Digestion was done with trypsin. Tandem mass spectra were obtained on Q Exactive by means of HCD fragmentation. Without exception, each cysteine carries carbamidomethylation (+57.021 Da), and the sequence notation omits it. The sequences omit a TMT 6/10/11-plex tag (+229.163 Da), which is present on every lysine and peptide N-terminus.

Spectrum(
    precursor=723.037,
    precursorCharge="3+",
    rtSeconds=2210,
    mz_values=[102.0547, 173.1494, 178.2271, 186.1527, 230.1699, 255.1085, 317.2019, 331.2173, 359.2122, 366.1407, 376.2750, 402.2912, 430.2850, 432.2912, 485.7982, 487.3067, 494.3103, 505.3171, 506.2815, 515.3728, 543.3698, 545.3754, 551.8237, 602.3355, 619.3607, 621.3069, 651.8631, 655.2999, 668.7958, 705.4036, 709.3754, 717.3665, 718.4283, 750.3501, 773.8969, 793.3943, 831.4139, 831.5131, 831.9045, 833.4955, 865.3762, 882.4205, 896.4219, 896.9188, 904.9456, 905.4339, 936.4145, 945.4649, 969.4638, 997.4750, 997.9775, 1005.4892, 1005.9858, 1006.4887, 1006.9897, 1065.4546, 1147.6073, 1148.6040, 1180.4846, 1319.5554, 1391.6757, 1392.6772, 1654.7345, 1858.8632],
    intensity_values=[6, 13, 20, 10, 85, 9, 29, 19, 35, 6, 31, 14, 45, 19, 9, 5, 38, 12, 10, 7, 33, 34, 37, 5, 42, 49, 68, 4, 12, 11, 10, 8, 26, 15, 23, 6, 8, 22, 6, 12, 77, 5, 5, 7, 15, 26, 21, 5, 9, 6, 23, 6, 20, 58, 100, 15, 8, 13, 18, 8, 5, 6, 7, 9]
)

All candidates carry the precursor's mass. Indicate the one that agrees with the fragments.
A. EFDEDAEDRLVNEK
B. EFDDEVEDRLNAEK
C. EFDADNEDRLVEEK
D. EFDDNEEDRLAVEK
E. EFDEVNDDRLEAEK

The answer is A. Matched b and y ion counts: 22 for A, 13 for B, 10 for C, 10 for D and 13 for E.

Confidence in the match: 99%
Explained peaks:
- 376.2750: y1
- 505.3171: y2
- 619.3607: y3
- 718.4283: y4
- 831.5131: y5
- 494.3103: y6^2
- 551.8237: y7^2
- 651.8631: y9^2
- 709.3754: y10^2
- 773.8969: y11^2
- 831.4139: y12^2
- 904.9456: y13^2
- 359.2122: b1
- 506.2815: b2
- 621.3069: b3
- 750.3501: b4
- 865.3762: b5
- 936.4145: b6
- 1065.4546: b7
- 1180.4846: b8
- 668.7958: b9^2
- 896.4219: b13^2
- 487.3067: y2-H2O
- 602.3355: y3-NH3
- 485.7982: y6-NH3^2
- 1319.5554: b9-NH3
- 331.2173: a1
- 102.0547: imm(E)
- 230.1699: tag ion
- 896.9188: b13^2+i